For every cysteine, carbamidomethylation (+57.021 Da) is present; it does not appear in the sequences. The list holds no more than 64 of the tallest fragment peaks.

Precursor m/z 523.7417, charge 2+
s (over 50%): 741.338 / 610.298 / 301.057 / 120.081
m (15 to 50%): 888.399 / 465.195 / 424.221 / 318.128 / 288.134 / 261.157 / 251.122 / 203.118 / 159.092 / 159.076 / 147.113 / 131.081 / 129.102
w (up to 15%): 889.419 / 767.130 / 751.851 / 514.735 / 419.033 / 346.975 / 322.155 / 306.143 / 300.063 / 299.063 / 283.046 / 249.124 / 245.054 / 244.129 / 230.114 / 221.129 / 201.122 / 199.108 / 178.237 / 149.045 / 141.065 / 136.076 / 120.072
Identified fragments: y1 147.113, y2 261.157, y3 424.221, y4 610.298, y5 741.338, y6 888.399, b2 159.076, b3 306.143, y1-H2O 129.102, y2-NH3 244.129, b2-H2O 141.065, b3-H2O 288.134, a2 131.081, parent-H2O 2+ 514.735, int(TF-CO) 221.129, int(TF) 249.124, int(MW) 318.128, int(FMW) 465.195, immonium F 120.081, immonium Y 136.076, immonium W 159.092
Proposed sequence: GTFMWYNK
Reliability: very strong
Calculated mass: 1045.4691 Da; Precursor error: -0.3 ppm; Cleavages seen: 6 of 7; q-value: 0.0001; Source protein: Carbonyl reductase [NADPH] 3-like (LOC113494468, A0A7E5VJZ7); Residues: 283-290; Order not fixed by the main ion series: G1-T2

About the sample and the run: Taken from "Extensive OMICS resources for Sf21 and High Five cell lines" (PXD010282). Organisms in this study: Spodoptera frugiperda and Trichoplusia ni. Cell pellets lysed by sonication in RapiGest, reduced/alkylated, TCA precipitated, LysC/trypsin digested, HLB desalted, offline high-pH RP fractionation into 10 pooled fractions; nanoLC-MS/MS DDA HCD on Orbitrap Fusion Lumos. Experimental condition: strain: High Five; material: cells; extract: tryptic peptides, high pH reversed-phase prefractionated; method: MaxQuant Andromeda peak list, HCD FTMS. Digest: trypsin. Note that fragments of known charge are reported as if singly charged.